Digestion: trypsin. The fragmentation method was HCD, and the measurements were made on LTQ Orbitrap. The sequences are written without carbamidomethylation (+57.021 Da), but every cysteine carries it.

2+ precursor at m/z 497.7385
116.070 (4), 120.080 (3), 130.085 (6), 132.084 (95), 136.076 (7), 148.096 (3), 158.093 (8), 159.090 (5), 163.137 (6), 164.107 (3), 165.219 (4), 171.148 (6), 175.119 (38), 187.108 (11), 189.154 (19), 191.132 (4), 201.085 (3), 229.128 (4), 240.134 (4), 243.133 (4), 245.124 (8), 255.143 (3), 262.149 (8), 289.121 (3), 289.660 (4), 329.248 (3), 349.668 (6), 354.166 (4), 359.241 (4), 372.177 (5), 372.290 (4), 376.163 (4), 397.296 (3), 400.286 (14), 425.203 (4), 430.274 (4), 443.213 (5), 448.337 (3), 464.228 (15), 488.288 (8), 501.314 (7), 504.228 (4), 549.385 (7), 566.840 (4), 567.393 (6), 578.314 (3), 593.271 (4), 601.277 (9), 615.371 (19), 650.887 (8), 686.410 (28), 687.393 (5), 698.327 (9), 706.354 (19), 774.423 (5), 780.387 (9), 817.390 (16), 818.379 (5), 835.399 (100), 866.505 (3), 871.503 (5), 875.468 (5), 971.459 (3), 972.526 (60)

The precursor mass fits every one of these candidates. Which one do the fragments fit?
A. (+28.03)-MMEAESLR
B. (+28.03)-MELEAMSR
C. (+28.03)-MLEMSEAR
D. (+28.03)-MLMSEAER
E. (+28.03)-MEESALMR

Pick B, (+28.03)-MELEAMSR.

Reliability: highly likely
Fragment assignments:
y7 835.399
a1 132.084
y1 175.119
y6 706.354
y7-H2O 817.390
y4 464.228
y2-NH3 245.124
y2 262.149
y1-NH3 158.093
y7-NH3 818.379
int. ELEA 443.213
int. ELE 372.177
int. EL 243.133
int. ELE-H2O 354.166
y3-NH3 376.163
y5 593.271
b2 289.121
int. EA 201.085